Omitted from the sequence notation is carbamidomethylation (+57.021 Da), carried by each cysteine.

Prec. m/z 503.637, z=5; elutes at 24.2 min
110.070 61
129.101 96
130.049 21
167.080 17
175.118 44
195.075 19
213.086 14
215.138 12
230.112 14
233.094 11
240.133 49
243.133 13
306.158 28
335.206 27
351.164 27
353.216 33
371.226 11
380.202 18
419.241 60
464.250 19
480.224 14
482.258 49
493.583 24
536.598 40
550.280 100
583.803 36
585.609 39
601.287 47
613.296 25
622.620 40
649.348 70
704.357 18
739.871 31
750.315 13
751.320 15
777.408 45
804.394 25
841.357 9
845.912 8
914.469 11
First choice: EKLEMEM[+15.9949]EAARHEHQVMLMR
Posterior probability: 0.95
Modified residues: oxidation on M7
Elemental formula: C103H172N32O33S4
Matched intensity: 63%
Backbone bonds with an ion: 12 of 19
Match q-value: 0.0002
Protein: Non-POU domain-containing octamer-binding protein (NONO, Q15233)
Position in protein: 294-313
Organism: Homo sapiens
Neutral mass: 2513.149 Da
Residues whose order the peaks leave open: E1-L3, E4-E6, A10-E13
Fragment assignments: 110.07 -> immonium H, 175.12 -> y1, 215.14 -> internal LE-28, 240.13 -> b2-18, 243.13 -> internal LE, 306.16 -> y2, 353.22 -> b3-18, 371.23 -> b3, 419.24 -> y3, 482.26 -> b4-18, 493.58 -> y12^3, 536.60 -> y13^3, 550.28 -> y4, 585.61 -> y14^3, 613.30 -> b5-18, 649.35 -> y5, 704.36 -> y11^2, 739.87 -> y12^2, 777.41 -> y6, 804.39 -> y13^2, 914.47 -> y7

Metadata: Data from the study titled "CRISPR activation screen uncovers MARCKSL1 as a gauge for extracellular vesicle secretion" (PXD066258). This sample is of Homo sapiens origin. The study asks how cells balance plasma membrane budding and late endosome fusion in extracellular vesicle release, following up a CRISPRa screen that identified MARCKSL1 as a regulator of CD63 surface display. These runs are gel bands from TurboID proximity biotinylation pull-downs used to find MARCKSL1 interaction partners in human cells. The proteins were cleaved with trypsin. These are HCD spectra.